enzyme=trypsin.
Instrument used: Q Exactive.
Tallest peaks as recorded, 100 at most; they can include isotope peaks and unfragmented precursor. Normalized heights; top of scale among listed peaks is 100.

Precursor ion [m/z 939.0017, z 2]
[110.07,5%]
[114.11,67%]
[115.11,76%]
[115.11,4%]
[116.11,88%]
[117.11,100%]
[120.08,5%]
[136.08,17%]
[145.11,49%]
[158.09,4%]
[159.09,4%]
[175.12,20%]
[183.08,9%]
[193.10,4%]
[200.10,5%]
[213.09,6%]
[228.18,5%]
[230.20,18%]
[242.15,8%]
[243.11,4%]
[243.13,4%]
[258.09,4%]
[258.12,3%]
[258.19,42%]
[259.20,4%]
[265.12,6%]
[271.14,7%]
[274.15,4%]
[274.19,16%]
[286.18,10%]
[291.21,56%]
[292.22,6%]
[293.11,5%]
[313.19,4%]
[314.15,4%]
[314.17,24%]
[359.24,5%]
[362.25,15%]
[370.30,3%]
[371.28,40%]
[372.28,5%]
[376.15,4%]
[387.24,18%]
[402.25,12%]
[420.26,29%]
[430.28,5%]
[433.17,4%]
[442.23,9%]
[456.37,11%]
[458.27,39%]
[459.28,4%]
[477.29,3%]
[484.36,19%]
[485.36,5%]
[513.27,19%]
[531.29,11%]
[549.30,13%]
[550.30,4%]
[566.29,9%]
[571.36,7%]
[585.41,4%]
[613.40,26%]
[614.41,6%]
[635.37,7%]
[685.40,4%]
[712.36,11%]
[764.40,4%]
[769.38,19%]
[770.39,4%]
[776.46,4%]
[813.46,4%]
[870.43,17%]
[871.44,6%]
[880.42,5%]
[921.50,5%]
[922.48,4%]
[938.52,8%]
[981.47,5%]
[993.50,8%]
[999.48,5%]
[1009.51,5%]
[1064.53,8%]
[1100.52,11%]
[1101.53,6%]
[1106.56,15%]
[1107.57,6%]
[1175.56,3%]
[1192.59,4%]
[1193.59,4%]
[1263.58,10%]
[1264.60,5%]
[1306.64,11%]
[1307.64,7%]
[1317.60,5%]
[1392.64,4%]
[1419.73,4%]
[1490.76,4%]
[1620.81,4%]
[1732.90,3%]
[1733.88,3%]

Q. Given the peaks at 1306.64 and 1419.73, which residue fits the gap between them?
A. Here the gap is 113.09, a match for leucine or isoleucine (L/I) with its residue mass of 113.08.

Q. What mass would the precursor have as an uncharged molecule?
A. Applying (m/z − 1.00728) × 2 yields 1875.989 Da.

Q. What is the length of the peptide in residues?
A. Peptide length = 15 residues.

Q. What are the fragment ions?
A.
175.12,y1 +R
274.19,y2 +V
566.29,y4 +YE
880.42,y7 +ANE
993.50,y8 +I
1064.53,y9 +A
1192.59,y10 +Q
1306.64,y11 +N
1419.73,y12 +I
1490.76,y13 +A
258.19,b1 +[+144.1021]-I
387.24,b2 +E
458.27,b3 +A
571.36,b4 +I
685.40,b5 +N
813.46,b6 +Q
158.09,y1-17
1175.56,y10-17
230.20,a1
359.24,a2
430.28,a3
313.19,internal-QAI
314.15,internal-NQA
314.17,internal-EAI
136.08,Y immonium
145.11,tag ion
114.11,reporter ion
115.11,reporter ion
115.11,reporter ion
116.11,reporter ion
117.11,reporter ion
259.20,b1 M+1
459.28,b3 M+1
1193.59,y10 M+1
1307.64,y11 M+1

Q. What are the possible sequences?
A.
1) [+144.1021]-IEAINQAIANEYEVR: 99%
Apparently also in the isolation window: [+144.1021]-LLLEYTETGYEEK[+144.1021], 2+, precursor 938.50. Ions: y1 291.21, b2 371.28, y2 420.26, b3 484.36, y3 549.30, b4 613.40, y4 712.36, y5 769.38, b5 776.46, y6 870.43, y7 999.48, y8 1100.52, y9 1263.58, y10 1392.64